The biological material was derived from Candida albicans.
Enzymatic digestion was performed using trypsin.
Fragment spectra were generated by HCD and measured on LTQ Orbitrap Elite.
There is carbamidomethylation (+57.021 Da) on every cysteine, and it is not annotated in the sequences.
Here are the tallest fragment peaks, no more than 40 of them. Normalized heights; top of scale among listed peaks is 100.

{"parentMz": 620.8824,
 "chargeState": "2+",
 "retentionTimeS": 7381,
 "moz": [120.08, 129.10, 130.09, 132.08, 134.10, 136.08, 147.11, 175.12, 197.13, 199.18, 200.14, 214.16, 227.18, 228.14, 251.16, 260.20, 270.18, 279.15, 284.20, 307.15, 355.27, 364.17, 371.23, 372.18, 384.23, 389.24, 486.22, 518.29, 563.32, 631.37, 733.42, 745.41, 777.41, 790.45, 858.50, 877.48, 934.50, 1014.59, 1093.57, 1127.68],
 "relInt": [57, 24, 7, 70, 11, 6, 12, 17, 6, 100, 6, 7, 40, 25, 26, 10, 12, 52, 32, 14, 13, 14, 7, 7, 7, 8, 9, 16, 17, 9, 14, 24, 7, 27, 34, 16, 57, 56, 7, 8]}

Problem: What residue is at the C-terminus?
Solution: Residue: lysine (K).

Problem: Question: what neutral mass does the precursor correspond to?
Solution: 1239.750 Da, which is the difference m/z − 1.00728 multiplied by 2.

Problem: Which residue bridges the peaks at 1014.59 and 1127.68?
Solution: Gap of 113.09 observed, consistent with residue mass 113.08 for leucine or isoleucine (L/I).

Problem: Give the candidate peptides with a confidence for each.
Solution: LLGVINIEELK (confidence 99%)

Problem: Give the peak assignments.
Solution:
ion	m/z
y1-H2O	129.10
y1-NH3	130.09
y1	147.11
a2	199.18
internal-IN-CO	200.14
b2	227.18
internal-IN	228.14
y2	260.20
internal-LGV	270.18
b3	284.20
y3-H2O	371.23
internal-IEE	372.18
internal-GVIN	384.23
y3	389.24
internal-NIEE	486.22
y4	518.29
y5	631.37
y6	745.41
y7	858.50
y9	1014.59
y10	1127.68

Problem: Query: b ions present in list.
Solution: b2 and b3.